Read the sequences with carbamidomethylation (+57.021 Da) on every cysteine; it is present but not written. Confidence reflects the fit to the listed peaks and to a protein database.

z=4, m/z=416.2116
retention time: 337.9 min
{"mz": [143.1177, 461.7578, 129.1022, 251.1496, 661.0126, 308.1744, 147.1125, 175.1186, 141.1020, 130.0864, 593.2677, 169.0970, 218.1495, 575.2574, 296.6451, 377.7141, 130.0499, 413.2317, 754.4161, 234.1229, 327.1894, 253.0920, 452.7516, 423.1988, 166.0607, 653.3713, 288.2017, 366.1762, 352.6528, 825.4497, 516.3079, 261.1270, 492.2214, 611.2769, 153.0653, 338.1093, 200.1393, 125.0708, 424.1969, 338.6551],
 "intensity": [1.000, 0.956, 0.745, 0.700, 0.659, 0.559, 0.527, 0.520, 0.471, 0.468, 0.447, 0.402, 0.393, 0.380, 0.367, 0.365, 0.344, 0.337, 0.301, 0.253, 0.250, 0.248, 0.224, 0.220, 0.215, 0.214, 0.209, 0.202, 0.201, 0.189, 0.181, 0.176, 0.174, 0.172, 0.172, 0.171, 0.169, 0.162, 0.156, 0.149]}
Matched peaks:
y1 +K	147.11
y2 +A	218.15
y5 +NAL	516.31
y6 +H	653.37
y6^2	327.19
y7 +T	754.42
y7^2	377.71
y8 +A	825.45
y8^2	413.23
y9^2 +P	461.76
y9^3	308.17
b2 +IH	251.15
b3 +D	366.18
b4 +G	423.20
b6 +ST	611.28
y1-H2O	129.10
y1-NH3	130.09
y2-H2O	200.14
y9-H2O^2	452.75
b5-H2O	492.22
b6-H2O	593.27
PA-CO internal	141.10
PA internal	169.10
HD internal	253.09
Plausible peptides:
- IHDGSTEPATHNALAK - confident
PTMs: none; Mass error: +0.2 ppm; Bond coverage: 11 of 15; From protein: Clathrin heavy chain (TRIADDRAFT_51044, B3SAN9); Precursor neutral mass: 1660.817 Da; Residues the ladder does not order: I1-H2, S5-T6, N12-L14

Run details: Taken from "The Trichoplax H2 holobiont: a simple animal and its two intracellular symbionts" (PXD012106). The sample was obtained from Trichoplax sp. H2. Sample details: material: whole animals. For digestion, trypsin was used. Precursors were fragmented using HCD; instrument: Q Exactive.